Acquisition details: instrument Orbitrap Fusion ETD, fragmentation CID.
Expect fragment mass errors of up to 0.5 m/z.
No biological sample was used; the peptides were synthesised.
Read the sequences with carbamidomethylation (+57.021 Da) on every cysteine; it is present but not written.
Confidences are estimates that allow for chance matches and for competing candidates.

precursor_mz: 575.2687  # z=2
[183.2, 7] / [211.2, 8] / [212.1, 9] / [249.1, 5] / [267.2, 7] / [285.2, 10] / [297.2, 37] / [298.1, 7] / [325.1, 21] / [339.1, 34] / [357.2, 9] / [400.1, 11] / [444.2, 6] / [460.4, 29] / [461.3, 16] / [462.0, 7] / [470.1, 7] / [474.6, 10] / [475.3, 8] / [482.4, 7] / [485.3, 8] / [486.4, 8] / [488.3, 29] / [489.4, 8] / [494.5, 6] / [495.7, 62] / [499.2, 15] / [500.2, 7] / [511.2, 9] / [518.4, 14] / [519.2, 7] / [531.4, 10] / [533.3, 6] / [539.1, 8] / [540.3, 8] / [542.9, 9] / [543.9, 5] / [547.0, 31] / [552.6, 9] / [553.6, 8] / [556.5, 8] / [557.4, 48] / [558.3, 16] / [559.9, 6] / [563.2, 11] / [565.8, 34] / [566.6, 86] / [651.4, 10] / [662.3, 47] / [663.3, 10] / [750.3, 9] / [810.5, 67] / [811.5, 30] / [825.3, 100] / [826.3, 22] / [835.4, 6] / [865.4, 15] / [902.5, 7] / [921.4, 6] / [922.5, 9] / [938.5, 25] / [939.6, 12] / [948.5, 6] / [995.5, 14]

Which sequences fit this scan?
GPGLYYVDEH - 99%

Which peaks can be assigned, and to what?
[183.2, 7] [unknown] / [211.2, 8] [unknown] / [212.1, 9] [b3] / [249.1, 5] [unknown] / [267.2, 7] [y2-H2O] / [285.2, 10] [y2] / [297.2, 37] [unknown] / [298.1, 7] [unknown] / [325.1, 21] [b4] / [339.1, 34] [unknown] / [357.2, 9] [unknown] / [400.1, 11] [y3] / [444.2, 6] [unknown] / [460.4, 29] [unknown] / [461.3, 16] [unknown] / [462.0, 7] [unknown] / [470.1, 7] [unknown] / [474.6, 10] [unknown] / [475.3, 8] [unknown] / [482.4, 7] [unknown] / [485.3, 8] [unknown] / [486.4, 8] [unknown] / [488.3, 29] [b5] / [489.4, 8] [b5 M+1] / [494.5, 6] [unknown] / [495.7, 62] [unknown] / [499.2, 15] [y4] / [500.2, 7] [y4 M+1] / [511.2, 9] [unknown] / [518.4, 14] [unknown] / [519.2, 7] [unknown] / [531.4, 10] [unknown] / [533.3, 6] [unknown] / [539.1, 8] [unknown] / [540.3, 8] [unknown] / [542.9, 9] [unknown] / [543.9, 5] [unknown] / [547.0, 31] [y9(2+)] / [552.6, 9] [unknown] / [553.6, 8] [unknown] / [556.5, 8] [unknown] / [557.4, 48] [unknown] / [558.3, 16] [unknown] / [559.9, 6] [unknown] / [563.2, 11] [unknown] / [565.8, 34] [unknown] / [566.6, 86] [prec-H2O(2+)] / [651.4, 10] [b6] / [662.3, 47] [y5] / [663.3, 10] [y5 M+1] / [750.3, 9] [b7] / [810.5, 67] [unknown] / [811.5, 30] [unknown] / [825.3, 100] [y6] / [826.3, 22] [y6 M+1] / [835.4, 6] [unknown] / [865.4, 15] [b8] / [902.5, 7] [unknown] / [921.4, 6] [unknown] / [922.5, 9] [unknown] / [938.5, 25] [y7] / [939.6, 12] [y7 M+1] / [948.5, 6] [unknown] / [995.5, 14] [y8]

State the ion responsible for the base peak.
Peak at m/z 825.3, assigned y6: the last 6 residues (YYVDEH), charge 1+.

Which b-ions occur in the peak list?
b3, b4, b5, b6, b7 and b8.